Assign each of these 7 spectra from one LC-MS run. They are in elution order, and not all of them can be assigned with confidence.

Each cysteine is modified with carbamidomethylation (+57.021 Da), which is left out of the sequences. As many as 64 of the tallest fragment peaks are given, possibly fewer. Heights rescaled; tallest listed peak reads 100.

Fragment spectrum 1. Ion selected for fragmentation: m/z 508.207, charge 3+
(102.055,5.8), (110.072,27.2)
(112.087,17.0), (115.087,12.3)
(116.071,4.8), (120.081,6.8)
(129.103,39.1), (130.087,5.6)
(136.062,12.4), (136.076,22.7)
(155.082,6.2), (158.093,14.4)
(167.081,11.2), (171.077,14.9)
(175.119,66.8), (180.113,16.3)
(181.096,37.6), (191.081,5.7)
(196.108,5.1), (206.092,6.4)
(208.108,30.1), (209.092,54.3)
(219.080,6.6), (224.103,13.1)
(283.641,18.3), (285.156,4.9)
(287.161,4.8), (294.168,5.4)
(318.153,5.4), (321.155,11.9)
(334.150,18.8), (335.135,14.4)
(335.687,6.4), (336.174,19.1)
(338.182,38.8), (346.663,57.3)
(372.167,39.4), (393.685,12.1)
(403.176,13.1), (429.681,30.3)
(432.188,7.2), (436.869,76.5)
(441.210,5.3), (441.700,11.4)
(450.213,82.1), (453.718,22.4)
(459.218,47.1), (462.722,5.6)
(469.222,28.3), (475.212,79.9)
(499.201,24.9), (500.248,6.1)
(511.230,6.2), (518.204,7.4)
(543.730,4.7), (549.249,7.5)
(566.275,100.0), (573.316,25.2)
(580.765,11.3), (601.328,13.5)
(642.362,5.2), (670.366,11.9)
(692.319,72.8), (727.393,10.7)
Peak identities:
112.087: imm R-NH3
136.076: imm Y
158.093: y1-NH3+
175.119: y1+
219.080: a2+
283.641: y4++
321.155: y2-NH3+
338.182: y2+
372.167: b6-H3PO4++
403.176: b3+
429.681: b7-H3PO4++
453.718: y7-H3PO4++
469.222: y3+
475.212: prec-H3PO4+++
511.230: y8-H3PO4++
518.204: b4+
543.730: b9-H3PO4++
549.249: y4-NH3+
566.275: y4+
Proposed peptide: DMRDS[Phospho]RDPMYR picked at isotope +1 [near certain]
Formula: C57H93N20O23PS2; Intensity explained: 38%; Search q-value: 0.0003; Observed mass: 1521.599 Da (M+1 peak)

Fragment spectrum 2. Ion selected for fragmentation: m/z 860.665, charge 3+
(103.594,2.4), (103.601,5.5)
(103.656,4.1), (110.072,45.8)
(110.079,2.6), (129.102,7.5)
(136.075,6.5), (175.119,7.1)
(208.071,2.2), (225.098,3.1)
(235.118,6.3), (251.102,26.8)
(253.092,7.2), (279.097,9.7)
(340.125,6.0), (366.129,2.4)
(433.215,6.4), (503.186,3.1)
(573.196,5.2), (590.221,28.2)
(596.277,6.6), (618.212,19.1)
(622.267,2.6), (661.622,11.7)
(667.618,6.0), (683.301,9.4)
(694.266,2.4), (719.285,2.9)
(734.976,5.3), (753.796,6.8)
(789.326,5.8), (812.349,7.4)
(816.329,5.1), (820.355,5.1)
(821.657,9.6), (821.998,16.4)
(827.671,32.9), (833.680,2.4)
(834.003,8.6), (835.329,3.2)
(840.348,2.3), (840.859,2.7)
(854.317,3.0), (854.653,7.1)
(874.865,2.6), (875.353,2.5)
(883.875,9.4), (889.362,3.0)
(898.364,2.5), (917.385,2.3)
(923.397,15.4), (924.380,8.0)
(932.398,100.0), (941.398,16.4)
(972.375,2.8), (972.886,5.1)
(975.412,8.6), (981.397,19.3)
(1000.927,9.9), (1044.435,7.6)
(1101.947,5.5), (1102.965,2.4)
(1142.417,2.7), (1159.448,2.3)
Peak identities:
110.072: imm H
136.075: imm Y
175.119: y1+
225.098: DH-CO internal
235.118: HP internal
251.102: a2+
253.092: DH internal
279.097: b2+
340.125: SDH internal
366.129: b3+
433.215: y4+
503.186: YSDH internal
590.221: a5+
596.277: y5+
618.212: b5+
683.301: y6+
719.285: b13++
753.796: b14-H3PO4++
812.349: y7+
827.671: prec-H3PO4+++
835.329: b15-H3PO4++
840.348: y15-H3PO4++
854.317: prec-H2O+++
854.653: prec-NH3+++
883.875: y16-H3PO4++
932.398: y17-H3PO4++
972.375: y17-H2O++
975.412: y8+
1000.927: y18-H3PO4++
1044.435: y9-H3PO4+
1101.947: y20-H3PO4++
1142.417: y9+
1159.448: y10-H3PO4+
Proposed peptide: DYSDHPSGGSYRDS[Phospho]YESYGNSR picked at isotope +1 [near certain]
Formula: C104H144N31O45P; Intensity explained: 68%; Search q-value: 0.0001; Observed mass: 2578.973 Da (M+1 peak)

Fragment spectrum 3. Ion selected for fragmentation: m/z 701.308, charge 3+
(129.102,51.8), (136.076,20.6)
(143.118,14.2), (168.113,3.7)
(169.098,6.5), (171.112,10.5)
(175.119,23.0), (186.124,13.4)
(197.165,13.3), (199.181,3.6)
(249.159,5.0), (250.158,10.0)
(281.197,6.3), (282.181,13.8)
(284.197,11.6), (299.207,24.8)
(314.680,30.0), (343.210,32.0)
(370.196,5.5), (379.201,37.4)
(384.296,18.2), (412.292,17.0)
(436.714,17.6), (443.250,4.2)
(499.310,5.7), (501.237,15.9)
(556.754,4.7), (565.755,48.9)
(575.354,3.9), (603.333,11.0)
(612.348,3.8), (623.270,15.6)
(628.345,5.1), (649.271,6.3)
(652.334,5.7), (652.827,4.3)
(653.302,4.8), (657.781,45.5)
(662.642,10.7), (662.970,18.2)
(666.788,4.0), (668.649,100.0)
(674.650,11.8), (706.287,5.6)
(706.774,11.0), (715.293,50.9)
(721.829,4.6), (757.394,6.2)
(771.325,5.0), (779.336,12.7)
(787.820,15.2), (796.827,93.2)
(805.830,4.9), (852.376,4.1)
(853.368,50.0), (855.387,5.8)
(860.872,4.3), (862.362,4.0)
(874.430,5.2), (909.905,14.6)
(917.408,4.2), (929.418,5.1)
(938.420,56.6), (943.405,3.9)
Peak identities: -
Proposed peptide: none found
Observed mass: 2100.902 Da

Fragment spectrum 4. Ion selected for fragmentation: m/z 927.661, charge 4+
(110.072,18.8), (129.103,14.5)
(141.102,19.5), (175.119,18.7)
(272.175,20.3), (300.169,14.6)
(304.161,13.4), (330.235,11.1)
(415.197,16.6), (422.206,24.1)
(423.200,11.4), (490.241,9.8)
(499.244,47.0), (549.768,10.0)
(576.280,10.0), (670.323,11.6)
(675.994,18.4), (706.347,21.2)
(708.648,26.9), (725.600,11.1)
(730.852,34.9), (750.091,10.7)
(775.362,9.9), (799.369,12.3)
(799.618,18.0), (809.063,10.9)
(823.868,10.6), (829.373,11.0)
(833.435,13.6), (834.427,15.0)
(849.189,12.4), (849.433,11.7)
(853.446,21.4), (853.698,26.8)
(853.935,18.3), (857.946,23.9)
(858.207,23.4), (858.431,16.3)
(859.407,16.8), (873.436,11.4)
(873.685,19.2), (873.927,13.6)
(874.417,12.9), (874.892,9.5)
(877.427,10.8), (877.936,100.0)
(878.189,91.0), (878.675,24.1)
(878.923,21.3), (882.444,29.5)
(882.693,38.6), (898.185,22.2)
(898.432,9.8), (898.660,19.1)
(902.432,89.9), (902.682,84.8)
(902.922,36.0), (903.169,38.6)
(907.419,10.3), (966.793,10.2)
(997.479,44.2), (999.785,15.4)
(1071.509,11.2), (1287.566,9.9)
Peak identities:
110.072: imm H
175.119: y1+
272.175: a2+
300.169: b2+
415.197: b3+
422.206: y9++
423.200: TPSH internal
490.241: y11-H2O++
499.244: y11++
549.768: y12++
576.280: y13-H2O++
706.347: y8+
708.648: y22+++
730.852: y16++
902.922: prec-H3PO4++++
903.169: prec-H3PO4++++ isotope
997.479: y11+
Proposed peptide: IWDPTPSHT[Phospho]PAGAATPGRGDT[Phospho]PGHATPGHGGATSSAR picked at isotope +1 [long shot] or IWDPTPSHT[Phospho]PAGAAT[Phospho]PGRGDTPGHATPGHGGATSSAR picked at isotope +1 [long shot] or IWDPT[Phospho]PSHTPAGAATPGRGDT[Phospho]PGHATPGHGGATSSAR picked at isotope +1 [long shot] or IWDPT[Phospho]PSHT[Phospho]PAGAATPGRGDTPGHATPGHGGATSSAR picked at isotope +1 [long shot]
The doubt is over which residue is modified.
Observed mass: 3706.615 Da (M+1 peak)

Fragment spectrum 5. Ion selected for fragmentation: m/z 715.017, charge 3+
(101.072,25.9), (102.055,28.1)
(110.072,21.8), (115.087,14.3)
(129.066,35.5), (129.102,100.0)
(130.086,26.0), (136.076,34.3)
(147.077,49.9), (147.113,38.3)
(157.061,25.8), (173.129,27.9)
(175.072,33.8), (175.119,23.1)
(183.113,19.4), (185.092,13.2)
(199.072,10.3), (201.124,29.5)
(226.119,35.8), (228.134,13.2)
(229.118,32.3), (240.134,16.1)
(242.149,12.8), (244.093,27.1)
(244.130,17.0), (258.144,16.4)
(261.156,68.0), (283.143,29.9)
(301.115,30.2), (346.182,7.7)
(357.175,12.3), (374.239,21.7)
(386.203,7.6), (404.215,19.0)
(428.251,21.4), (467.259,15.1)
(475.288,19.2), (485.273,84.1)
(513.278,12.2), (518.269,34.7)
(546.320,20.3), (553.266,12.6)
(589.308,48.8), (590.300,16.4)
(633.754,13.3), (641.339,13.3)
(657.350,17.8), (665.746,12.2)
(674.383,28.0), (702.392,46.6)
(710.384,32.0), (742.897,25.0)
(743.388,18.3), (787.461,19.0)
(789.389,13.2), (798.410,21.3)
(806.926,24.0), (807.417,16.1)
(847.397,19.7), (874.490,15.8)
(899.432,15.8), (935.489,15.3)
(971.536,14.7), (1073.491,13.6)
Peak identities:
101.072: imm Q
129.102: y1-H2O+
130.086: y1-NH3+
147.077: a2+
147.113: y1+
157.061: b2-H2O+
175.072: b2+
240.134: SGL-H2O internal
244.093: b3-H2O+
244.130: y2-NH3+
258.144: SGL internal
261.156: y2+
301.115: b4-H2O+
374.239: y3+
386.203: SGLQ internal
475.288: y4+
546.320: y5+
657.350: y6-NH3+
674.383: y6+
742.897: y14-H3PO4++
787.461: y7+
806.926: y15-H3PO4++
847.397: y15-NH3++
874.490: y8+
935.489: y18-H3PO4++
971.536: y9+
1073.491: b11-H3PO4+
Proposed peptide: SSSGLQS[Phospho]SRSNPSIQATLNK picked at isotope +1 [toss-up] or SSSGLQSSRS[Phospho]NPSIQATLNK picked at isotope +1 [long shot] or SSSGLQSS[Phospho]RSNPSIQATLNK picked at isotope +1 [long shot]
The doubt is over which residue is modified.
Observed mass: 2142.029 Da (M+1 peak)

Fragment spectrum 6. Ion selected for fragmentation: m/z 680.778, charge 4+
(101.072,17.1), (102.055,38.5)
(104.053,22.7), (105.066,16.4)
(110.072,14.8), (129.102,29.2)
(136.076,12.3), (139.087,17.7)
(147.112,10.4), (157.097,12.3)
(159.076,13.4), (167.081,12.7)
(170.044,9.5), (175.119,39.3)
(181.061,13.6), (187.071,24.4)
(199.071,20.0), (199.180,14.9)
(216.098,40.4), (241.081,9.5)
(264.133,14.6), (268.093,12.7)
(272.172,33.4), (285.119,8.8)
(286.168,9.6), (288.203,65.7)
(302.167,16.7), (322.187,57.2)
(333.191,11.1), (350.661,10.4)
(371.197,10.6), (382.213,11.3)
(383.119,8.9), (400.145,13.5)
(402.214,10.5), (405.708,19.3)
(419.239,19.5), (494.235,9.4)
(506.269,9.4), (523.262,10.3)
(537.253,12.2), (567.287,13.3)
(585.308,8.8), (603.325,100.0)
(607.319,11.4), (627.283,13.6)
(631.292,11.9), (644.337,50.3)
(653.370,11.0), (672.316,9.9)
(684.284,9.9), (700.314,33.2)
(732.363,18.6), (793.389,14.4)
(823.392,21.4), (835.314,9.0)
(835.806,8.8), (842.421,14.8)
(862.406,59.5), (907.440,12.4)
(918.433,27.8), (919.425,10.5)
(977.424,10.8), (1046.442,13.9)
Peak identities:
102.055: imm E
104.053: imm M
110.072: imm H
136.076: imm Y
175.119: y1+
302.167: y5++
322.187: y2+
350.661: b6-H3PO4++
402.214: y3-NH3+
419.239: y3+
506.269: y4+
537.253: b5-H3PO4+
585.308: y5-H2O+
603.325: y5+
700.314: b6-H3PO4+
732.363: y6+
835.314: b15++
918.433: y8+
Proposed peptide: S[Phospho]RHSSYPAGTEDDEGMGEEPSPFR picked at isotope +2 [toss-up] or SRHS[Phospho]SYPAGTEDDEGMGEEPSPFR picked at isotope +2 [long shot] or SRHSS[Phospho]YPAGTEDDEGMGEEPSPFR picked at isotope +2 [long shot]
The doubt is over which residue is modified.
Observed mass: 2719.083 Da (M+2 peak)

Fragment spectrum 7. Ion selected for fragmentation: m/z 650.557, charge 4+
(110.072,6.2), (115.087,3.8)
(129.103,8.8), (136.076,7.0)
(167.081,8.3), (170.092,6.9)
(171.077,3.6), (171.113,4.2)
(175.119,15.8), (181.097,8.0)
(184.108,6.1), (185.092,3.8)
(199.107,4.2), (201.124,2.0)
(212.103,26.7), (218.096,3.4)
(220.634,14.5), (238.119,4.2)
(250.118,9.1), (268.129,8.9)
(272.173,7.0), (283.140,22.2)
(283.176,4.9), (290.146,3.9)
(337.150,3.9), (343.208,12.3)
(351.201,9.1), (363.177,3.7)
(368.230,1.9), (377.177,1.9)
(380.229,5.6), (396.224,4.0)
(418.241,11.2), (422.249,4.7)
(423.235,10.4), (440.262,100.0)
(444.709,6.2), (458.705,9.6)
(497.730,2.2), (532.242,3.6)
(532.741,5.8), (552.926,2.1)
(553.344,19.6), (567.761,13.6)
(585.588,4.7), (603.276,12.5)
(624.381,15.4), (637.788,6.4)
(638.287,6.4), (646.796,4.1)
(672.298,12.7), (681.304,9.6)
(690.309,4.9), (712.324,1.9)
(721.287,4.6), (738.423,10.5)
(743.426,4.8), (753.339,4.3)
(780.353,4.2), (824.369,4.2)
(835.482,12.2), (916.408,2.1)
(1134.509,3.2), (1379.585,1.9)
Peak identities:
110.072: imm H
136.076: imm Y
167.081: SP-H2O internal
171.113: PT-CO internal
175.119: y1+
181.097: PT-H2O internal
184.108: PN-CO internal
185.092: SP internal
199.107: PT internal
212.103: PN internal
220.634: y4++
238.119: b3-H3PO4+
283.140: PNA internal
343.208: y3+
377.177: b8-H3PO4++
396.224: PNAL internal
418.241: y8++
422.249: y4-H2O+
423.235: y4-NH3+
440.262: y4+
458.705: b9-H3PO4++
532.242: b10-H3PO4++
532.741: b10-H3PO4++ isotope
553.344: y5+
567.761: b11-H3PO4++
603.276: b12-H3PO4++
624.381: y6+
646.796: b13-H3PO4++
690.309: b14-H3PO4++
738.423: y7+
753.339: b8-H3PO4+
835.482: y8+
916.408: b9-H3PO4+
1134.509: b11-H3PO4+
Proposed peptide: AS[Phospho]PGHSPHYFAASSPTSPNALPPAR picked at isotope +2 [toss-up] or ASPGHS[Phospho]PHYFAASSPTSPNALPPAR picked at isotope +2 [toss-up]
The doubt is over which residue is modified.
Observed mass: 2598.199 Da (M+2 peak)

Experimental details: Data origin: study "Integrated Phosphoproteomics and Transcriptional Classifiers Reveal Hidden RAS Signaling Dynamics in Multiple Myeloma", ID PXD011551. Sample from Homo sapiens. Sample details: health: multiple myeloma; strain: AMO-1; extract: phosphopeptide enrichment (Fe3+-IMAC). The proteins underwent trypsin digestion. The peptide ions were fragmented by HCD; the mass spectrometer was Q Exactive Plus.